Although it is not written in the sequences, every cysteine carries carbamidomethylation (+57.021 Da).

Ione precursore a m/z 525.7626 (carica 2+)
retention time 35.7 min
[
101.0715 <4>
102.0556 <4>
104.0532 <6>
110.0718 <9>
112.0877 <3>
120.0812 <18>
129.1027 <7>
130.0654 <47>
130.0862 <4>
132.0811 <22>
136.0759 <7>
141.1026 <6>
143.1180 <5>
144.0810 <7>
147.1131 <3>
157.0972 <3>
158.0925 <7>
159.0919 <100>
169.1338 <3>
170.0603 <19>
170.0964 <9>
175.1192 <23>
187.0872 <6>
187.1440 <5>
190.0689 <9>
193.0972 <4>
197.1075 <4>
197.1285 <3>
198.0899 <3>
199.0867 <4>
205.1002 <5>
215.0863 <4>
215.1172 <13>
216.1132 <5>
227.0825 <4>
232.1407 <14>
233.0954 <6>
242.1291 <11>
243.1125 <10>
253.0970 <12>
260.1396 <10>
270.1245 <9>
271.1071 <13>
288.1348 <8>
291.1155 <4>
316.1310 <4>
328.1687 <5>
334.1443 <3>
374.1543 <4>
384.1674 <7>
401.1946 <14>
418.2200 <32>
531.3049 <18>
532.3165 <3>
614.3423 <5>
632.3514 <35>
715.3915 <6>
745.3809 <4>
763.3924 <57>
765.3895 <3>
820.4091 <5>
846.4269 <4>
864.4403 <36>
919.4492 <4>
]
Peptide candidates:
* WTMTIWGR | 0.99
Monoisotopic mass: 1049.5117 Da
Intensity explained: 57%
Measured neutral mass: 1049.511 Da
Stretches of unproven order: none
Labelled peaks:
- 104.0532: imm M
- 112.0877: imm R-NH3
- 158.0925: y1-NH3
- 159.0919: imm W
- 175.1192: y1
- 205.1002: internal TM-CO
- 215.0863: internal TM-H2O
- 215.1172: y2-NH3
- 232.1407: y2
- 233.0954: internal TM
- 260.1396: a2
- 270.1245: b2-H2O
- 288.1348: b2
- 316.1310: internal TMT-H2O
- 334.1443: internal TMT
- 401.1946: y3-NH3
- 418.2200: y3
- 531.3049: y4
- 614.3423: y5-H2O
- 632.3514: y5
- 745.3809: y6-H2O
- 763.3924: y6
- 846.4269: y7-H2O
- 864.4403: y7

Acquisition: Origin (species): Methylomonas sp. Digest: trypsin. Acquisition details: instrument Q Exactive Plus, fragmentation HCD.